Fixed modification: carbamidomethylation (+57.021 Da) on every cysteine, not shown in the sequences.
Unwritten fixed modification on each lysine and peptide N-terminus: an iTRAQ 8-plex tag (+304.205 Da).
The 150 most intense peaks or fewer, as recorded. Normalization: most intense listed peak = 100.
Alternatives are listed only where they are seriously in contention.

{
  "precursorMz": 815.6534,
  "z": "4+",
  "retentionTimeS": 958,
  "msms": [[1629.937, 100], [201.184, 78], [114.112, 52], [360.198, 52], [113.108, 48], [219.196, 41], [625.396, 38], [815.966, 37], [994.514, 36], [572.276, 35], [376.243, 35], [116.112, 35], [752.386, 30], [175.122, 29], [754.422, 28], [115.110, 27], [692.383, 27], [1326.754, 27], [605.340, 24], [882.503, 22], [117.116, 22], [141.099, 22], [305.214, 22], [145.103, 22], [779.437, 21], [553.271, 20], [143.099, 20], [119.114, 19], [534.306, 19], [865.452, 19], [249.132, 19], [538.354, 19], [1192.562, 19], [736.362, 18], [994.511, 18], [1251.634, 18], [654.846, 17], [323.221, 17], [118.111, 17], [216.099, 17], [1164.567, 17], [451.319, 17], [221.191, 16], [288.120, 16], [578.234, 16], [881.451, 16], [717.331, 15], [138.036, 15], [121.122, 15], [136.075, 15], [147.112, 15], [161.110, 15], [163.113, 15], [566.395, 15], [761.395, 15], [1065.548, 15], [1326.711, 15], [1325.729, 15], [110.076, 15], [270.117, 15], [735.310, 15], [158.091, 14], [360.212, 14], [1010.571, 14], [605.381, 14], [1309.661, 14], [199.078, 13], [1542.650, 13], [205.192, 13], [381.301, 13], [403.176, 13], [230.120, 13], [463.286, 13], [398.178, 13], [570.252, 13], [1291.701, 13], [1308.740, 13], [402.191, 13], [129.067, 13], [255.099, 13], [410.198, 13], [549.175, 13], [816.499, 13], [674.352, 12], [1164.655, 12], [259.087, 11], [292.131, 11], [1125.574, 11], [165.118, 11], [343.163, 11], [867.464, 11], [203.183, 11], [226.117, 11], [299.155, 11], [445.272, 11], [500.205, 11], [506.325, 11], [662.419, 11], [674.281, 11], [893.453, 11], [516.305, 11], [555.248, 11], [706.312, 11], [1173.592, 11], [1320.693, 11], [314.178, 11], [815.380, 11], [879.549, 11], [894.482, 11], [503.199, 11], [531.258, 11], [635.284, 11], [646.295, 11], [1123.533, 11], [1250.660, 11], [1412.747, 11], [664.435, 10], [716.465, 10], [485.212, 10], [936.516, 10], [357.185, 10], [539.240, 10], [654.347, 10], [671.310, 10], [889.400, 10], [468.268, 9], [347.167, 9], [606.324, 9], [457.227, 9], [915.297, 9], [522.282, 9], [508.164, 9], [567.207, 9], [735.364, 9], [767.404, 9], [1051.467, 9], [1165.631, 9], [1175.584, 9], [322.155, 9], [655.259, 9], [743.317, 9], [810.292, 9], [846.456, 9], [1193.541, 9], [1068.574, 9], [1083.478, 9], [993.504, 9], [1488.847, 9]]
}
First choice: ASAASSNTESVSEANTQFYQQESSK (0.90)
Calculated monoisotopic mass: 3258.5738 Da
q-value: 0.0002
Order taken from the database: A3-S5, S6-N7, S10-V11, S12-Q17, Y19-Q21, E22-S23
Interpreted peaks: [(451.319, "y1+"), (538.354, "y2+"), (754.422, "y4+"), (1173.592, "y7+"), (1320.693, "y8+"), (376.243, "b1+"), (463.286, "b2+"), (692.383, "b5+"), (893.453, "b7+"), (994.511, "b8+"), (1123.533, "b9+"), (1309.661, "b11+"), (865.452, "y5-NH3+"), (993.504, "y6-NH3+"), (445.272, "b2-H2O+"), (516.305, "b3-H2O+"), (761.395, "b6-H2O+"), (1192.562, "b10-H2O+"), (1193.541, "b10-NH3+"), (506.325, "a3+"), (136.075, "immonium Y"), (305.214, "intact tag"), (113.108, "tag reporter"), (114.112, "tag reporter"), (115.110, "tag reporter"), (116.112, "tag reporter"), (117.116, "tag reporter"), (118.111, "tag reporter"), (119.114, "tag reporter"), (121.122, "tag reporter")]

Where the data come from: The sample originates from Arachis hypogaea. Recorded for this sample: run type: fraction series; material: shell; extract: high-pH reversed-phase peptide fraction; itraq channels: mixed treatment conditions. Enzyme used for proteolysis: trypsin. Recorded on TripleTOF 5600.